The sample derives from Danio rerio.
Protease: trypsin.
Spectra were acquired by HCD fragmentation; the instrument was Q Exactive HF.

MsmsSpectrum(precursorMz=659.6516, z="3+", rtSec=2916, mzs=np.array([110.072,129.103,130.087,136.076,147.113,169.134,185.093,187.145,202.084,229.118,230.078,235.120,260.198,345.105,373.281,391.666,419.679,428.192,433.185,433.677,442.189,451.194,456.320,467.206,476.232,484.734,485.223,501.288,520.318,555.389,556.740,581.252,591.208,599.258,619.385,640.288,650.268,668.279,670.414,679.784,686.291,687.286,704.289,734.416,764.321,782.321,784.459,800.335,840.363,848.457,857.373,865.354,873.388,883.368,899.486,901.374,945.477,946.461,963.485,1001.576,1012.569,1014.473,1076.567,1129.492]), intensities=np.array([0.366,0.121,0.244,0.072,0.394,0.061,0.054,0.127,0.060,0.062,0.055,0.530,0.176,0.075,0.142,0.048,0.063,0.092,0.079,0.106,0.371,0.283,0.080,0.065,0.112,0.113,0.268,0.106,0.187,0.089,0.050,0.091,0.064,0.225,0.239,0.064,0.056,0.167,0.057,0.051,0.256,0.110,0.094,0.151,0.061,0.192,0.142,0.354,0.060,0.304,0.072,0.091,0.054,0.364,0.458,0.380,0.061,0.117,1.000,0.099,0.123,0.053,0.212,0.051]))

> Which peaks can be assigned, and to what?
147.113 -> y1, 260.198 -> y2, 373.281 -> y3, 187.145 -> y3²⁺, 520.318 -> y4, 619.385 -> y5, 734.416 -> y6, 848.457 -> y7, 963.485 -> y8, 1076.567 -> y9, 235.120 -> b2, 599.258 -> b5, 686.291 -> b6, 800.335 -> b7, 901.374 -> b8, 451.194 -> b8²⁺, 1014.473 -> b9, 1129.492 -> b10, 679.784 -> b12²⁺, 129.103 -> y1-H2O, 130.087 -> y1-NH3, 456.320 -> y4-CH4SO, 555.389 -> y5-CH4SO, 670.414 -> y6-CH4SO, 784.459 -> y7-CH4SO, 899.486 -> y8-CH4SO, 945.477 -> y8-H2O, 946.461 -> y8-NH3, 1012.569 -> y9-CH4SO, 467.206 -> b4-H2O, 581.252 -> b5-H2O, 668.279 -> b6-H2O, 782.321 -> b7-H2O, 391.666 -> b7-H2O²⁺, 883.368 -> b8-H2O, 442.189 -> b8-H2O²⁺, 556.740 -> b10-NH3²⁺, 873.388 -> a8, 185.093 -> int. PS, 202.084 -> int. NS, 229.118 -> int. LD, 230.078 -> int. DN, 345.105 -> int. DND, 110.072 -> imm H, 136.076 -> imm Y

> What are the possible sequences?
  HPSYNSNTLDNDVM(+15.99)LIK | almost certain, 99%

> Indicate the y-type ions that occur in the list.
y1, y2, y3, y4, y5, y6, y7, y8 and y9.

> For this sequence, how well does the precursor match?
+1.0 ppm, based on a calculated m/z of 659.6509.